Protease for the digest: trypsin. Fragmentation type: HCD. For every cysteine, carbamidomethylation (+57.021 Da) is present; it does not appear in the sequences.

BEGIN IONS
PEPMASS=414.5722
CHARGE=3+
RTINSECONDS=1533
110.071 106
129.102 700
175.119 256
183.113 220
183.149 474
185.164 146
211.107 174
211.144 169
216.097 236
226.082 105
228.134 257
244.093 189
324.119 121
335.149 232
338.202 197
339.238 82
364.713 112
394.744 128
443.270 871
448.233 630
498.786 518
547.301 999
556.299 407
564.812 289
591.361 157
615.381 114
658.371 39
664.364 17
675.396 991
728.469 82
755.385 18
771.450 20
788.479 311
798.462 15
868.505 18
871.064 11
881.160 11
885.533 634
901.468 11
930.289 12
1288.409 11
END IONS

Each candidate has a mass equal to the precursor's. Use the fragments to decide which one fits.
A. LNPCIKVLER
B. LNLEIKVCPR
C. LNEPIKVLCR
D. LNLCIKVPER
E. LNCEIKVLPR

C, LNEPIKVLCR. Count of matched b and y ions: 3 for A, 3 for B, 12 for C, 3 for D and 3 for E.

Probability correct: 0.99
Fragment annotation: y1 175.12 | PI-CO internal 183.15 | b2-NH3 211.11 | PI internal 211.14 | NE-CO internal 216.10 | NE-H2O internal 226.08 | b2 228.13 | NE internal 244.09 | y2 335.15 | y5++ 338.20 | PIK internal 339.24 | y6++ 394.74 | y7++ 443.27 | y3 448.23 | y8-H2O++ 498.79 | y4 547.30 | y9-NH3++ 556.30 | y9++ 564.81 | y5-NH3 658.37 | y5 675.40 | y6-NH3 771.45 | y6 788.48 | y7-NH3 868.51 | y7 885.53